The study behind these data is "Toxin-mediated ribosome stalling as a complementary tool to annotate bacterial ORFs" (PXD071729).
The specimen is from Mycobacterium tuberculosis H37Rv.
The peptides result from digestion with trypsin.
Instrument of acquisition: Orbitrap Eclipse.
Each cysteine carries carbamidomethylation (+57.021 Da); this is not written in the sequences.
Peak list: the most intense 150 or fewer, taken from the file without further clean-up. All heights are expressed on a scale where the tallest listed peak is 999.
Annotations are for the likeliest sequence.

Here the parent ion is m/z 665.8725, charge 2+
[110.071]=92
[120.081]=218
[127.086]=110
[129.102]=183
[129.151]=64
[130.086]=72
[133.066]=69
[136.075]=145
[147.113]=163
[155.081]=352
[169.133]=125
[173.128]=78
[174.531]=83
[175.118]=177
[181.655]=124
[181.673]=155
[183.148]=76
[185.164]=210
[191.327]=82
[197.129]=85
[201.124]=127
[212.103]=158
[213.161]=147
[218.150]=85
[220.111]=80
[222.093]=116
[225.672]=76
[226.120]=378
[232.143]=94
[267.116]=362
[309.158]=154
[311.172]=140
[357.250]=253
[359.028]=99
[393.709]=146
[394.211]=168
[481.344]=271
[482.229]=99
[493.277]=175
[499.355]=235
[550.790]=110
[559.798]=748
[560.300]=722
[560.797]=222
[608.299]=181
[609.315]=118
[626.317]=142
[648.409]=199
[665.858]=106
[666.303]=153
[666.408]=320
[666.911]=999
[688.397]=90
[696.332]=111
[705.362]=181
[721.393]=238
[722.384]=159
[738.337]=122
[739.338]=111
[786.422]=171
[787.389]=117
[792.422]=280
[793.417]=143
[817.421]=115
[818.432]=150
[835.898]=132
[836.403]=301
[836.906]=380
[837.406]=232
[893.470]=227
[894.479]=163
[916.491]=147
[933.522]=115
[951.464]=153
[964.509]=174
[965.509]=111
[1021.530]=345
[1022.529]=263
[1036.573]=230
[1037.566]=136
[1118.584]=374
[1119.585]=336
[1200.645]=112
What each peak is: 147.113 y1 | 218.150 y2 | 493.277 y4 | 608.299 y5 | 721.393 y6 | 792.422 y7 | 893.470 y8 | 964.509 y9 | 1021.530 y10 | 1118.584 y11 | 559.798 y11^2+ | 213.161 b2 | 129.102 y1-H2O | 130.086 y1-NH3 | 201.124 y2-NH3 | 550.790 y11-H2O^2+ | 185.164 a2 | 226.120 internal PGA | 120.081 imm. F | 560.300 y11^2+ isotope | 560.797 y11^2+ 2nd isotope | 894.479 y8 isotope | 965.509 y9 isotope | 1022.529 y10 isotope | 1119.585 y11 isotope
Peptide call: IVPGATALDFQAK
Posterior probability: 0.99
Modified residues: none | Molecular formula: C61H99N15O18 | Calculated monoisotopic mass: 1329.7293 Da | Precursor error: +0.9 ppm | From protein: Uncharacterized protein Rv1278 (Rv1278, P9WM41) | Location: 463-475 | Species: Mycobacterium tuberculosis | Neutral mass: 1329.730 Da | Order not shown by the fragments: I1-V2, F10-Q11